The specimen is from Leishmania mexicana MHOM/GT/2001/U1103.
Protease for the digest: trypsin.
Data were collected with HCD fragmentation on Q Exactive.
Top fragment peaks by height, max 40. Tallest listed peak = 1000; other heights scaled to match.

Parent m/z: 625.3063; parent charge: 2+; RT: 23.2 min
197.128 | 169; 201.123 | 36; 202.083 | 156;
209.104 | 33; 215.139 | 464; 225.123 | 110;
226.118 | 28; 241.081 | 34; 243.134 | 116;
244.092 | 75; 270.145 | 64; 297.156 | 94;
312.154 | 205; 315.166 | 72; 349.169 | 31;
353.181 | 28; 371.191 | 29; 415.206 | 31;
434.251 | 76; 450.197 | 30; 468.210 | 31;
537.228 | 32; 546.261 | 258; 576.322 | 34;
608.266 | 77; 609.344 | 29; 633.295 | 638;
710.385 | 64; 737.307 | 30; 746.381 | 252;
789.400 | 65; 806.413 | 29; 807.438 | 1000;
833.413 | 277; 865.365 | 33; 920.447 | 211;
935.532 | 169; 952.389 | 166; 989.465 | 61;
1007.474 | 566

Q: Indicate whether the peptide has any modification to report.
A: No modifications to list.

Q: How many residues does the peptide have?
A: Length: 12 residues.

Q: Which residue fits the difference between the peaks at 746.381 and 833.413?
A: The spacing of 87.032 matches serine (S), whose residue mass is 87.032.

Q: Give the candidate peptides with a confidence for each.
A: ELSSSLSGNRAE (0.99)

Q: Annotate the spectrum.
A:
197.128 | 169 unassigned; 201.123 | 36 internal LS; 202.083 | 156 unassigned;
209.104 | 33 unassigned; 215.139 | 464 a2; 225.123 | 110 b2-H2O;
226.118 | 28 unassigned; 241.081 | 34 unassigned; 243.134 | 116 b2;
244.092 | 75 unassigned; 270.145 | 64 unassigned; 297.156 | 94 unassigned;
312.154 | 205 b3-H2O; 315.166 | 72 unassigned; 349.169 | 31 unassigned;
353.181 | 28 unassigned; 371.191 | 29 unassigned; 415.206 | 31 internal SGNR;
434.251 | 76 unassigned; 450.197 | 30 unassigned; 468.210 | 31 unassigned;
537.228 | 32 unassigned; 546.261 | 258 y5; 576.322 | 34 unassigned;
608.266 | 77 unassigned; 609.344 | 29 unassigned; 633.295 | 638 y6;
710.385 | 64 unassigned; 737.307 | 30 unassigned; 746.381 | 252 y7;
789.400 | 65 unassigned; 806.413 | 29 unassigned; 807.438 | 1000 unassigned;
833.413 | 277 y8; 865.365 | 33 unassigned; 920.447 | 211 y9;
935.532 | 169 unassigned; 952.389 | 166 unassigned; 989.465 | 61 y10-H2O;
1007.474 | 566 y10
Likely also present: NSLKPTATVYR, charge 2, m/z 625.35; its peaks: b2 202.083, b3 315.166, y6 710.385, y7 807.438, y8 935.532